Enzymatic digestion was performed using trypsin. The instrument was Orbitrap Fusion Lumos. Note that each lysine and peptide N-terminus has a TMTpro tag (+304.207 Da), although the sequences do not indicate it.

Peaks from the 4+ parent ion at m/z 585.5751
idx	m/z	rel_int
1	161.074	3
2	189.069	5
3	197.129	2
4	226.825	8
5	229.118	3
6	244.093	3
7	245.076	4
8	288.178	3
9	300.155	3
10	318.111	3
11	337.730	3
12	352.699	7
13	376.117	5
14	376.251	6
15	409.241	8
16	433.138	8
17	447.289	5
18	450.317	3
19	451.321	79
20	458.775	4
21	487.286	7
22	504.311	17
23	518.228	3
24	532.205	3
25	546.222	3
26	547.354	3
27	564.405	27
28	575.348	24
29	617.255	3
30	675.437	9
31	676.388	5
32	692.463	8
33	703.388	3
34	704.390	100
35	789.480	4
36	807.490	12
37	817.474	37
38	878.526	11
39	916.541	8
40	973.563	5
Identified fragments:
m/z 451.321: y1
m/z 564.405: y2
m/z 692.463: y3
m/z 807.490: y4
m/z 878.526: y5
m/z 376.251: b1
m/z 447.289: b2
m/z 504.311: b3
m/z 575.348: b4
m/z 704.390: b5
m/z 817.474: b6
m/z 916.541: b7
m/z 973.563: b8
m/z 675.437: y3-NH3
m/z 789.480: y4-H2O
m/z 547.354: a4
m/z 161.074: internal GM-CO
m/z 189.069: internal GM
m/z 229.118: internal DL
m/z 244.093: internal DQ
m/z 245.076: internal ED
m/z 300.155: internal DLA
m/z 318.111: internal GME
m/z 376.117: internal MED
m/z 433.138: internal GMED
Leading candidate: AAGAELVGMEDLADQIK [confident]
Modified residues: only the fixed ones | Elemental formula: C89[13C]14H173N21[15N]4O33S | Calculated monoisotopic mass: 2338.2699 Da | Explained intensity: 85% | Bonds covered: 13 of 16 | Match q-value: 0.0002 | Neutral mass: 2338.271 Da | Order not fixed by the main ion series: M9-L12